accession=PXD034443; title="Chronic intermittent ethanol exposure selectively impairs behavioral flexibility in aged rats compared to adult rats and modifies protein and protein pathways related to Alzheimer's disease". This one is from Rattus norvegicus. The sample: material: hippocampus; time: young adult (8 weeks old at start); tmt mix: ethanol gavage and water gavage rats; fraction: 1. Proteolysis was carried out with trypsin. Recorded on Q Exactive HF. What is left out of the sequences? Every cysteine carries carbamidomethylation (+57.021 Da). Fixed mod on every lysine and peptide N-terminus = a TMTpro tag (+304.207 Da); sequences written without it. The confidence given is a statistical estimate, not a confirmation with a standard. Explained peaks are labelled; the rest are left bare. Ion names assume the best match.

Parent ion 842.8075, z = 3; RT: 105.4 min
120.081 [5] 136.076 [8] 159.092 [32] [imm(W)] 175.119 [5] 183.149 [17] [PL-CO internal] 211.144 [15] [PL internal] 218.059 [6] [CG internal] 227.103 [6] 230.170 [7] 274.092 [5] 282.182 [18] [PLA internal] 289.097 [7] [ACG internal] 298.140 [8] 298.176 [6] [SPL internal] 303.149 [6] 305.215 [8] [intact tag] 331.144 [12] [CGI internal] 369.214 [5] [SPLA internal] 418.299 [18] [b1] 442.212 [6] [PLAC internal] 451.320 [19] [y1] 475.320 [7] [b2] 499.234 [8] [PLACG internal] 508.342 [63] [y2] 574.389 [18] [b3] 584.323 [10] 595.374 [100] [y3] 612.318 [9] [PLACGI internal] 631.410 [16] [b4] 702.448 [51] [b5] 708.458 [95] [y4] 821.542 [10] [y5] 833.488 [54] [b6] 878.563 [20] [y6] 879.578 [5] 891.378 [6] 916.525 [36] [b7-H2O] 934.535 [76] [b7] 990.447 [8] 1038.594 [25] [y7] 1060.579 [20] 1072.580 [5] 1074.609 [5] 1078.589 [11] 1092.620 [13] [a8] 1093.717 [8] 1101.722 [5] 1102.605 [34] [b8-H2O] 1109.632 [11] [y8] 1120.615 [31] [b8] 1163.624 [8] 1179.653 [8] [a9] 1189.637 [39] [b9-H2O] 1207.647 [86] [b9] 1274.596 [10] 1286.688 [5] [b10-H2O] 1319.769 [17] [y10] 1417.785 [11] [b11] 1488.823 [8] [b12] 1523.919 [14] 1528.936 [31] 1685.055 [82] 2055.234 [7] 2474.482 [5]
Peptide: IGVGAMTWSPLACGIISGK
Confidence: firm
Chemical formula: C101[13C]14H190N24[15N]4O30S2
Error: +0.5 ppm
Intensity explained: 78%
Bond coverage: 17 of 18
Protein: Voltage-gated potassium channel subunit beta-1 (Kcnab1, P63144)
Residues: 270-288
Taxon: Rattus norvegicus
Order taken from the database: P10-L11